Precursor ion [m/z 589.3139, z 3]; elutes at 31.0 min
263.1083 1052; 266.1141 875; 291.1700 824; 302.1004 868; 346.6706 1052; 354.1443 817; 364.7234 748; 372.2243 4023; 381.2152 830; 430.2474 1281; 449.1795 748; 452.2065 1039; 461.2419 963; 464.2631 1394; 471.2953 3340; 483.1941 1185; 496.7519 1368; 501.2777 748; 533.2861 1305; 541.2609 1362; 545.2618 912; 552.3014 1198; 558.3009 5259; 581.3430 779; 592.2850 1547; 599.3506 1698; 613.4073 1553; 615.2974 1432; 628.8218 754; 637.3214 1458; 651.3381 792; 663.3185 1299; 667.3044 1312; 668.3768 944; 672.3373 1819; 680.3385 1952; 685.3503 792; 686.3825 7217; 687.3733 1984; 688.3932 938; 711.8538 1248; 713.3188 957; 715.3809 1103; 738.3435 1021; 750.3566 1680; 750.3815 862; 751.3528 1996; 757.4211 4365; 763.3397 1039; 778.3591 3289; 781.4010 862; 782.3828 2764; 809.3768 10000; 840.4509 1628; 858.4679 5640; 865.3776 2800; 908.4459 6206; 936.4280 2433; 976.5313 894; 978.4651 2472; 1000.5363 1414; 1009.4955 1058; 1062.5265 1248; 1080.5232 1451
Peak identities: 372.2243 = y4, 471.2953 = y5, 599.3506 = y6, 686.3825 = y7, 757.4211 = y8, 858.4679 = y9, 464.2631 = b5, 680.3385 = b7, 809.3768 = b8, 908.4459 = b9, 1009.4955 = b10, 1080.5232 = b11, 581.3430 = y6-H2O, 668.3768 = y7-H2O, 840.4509 = y9-H2O, 711.8538 = y14-NH3^2, 533.2861 = b6-H2O, 1062.5265 = b11-H2O
Proposed peptide: AALAHSEEVTASQVAAT(-h2o)K
Posterior probability: 0.85
Modifications: dehydration on T17 | Elemental formula: C75H124N22O27 | Precursor mass error: +10.9 ppm | Matched intensity: 46% | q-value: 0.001 | Source protein: Plectin (PLEC, Q15149) | Residues: 2744-2761 | Organism: Homo sapiens | Precursor neutral mass: 1764.920 Da

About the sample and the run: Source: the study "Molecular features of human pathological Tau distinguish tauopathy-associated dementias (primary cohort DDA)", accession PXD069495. Taxonomy: Homo sapiens. Recorded for this sample: material: cerebral cortex; clinical group: Alzheimer disease; extract: sarkosyl-insoluble fraction. Peptides were produced with trypsin as the protease. Which instrument? timsTOF Pro.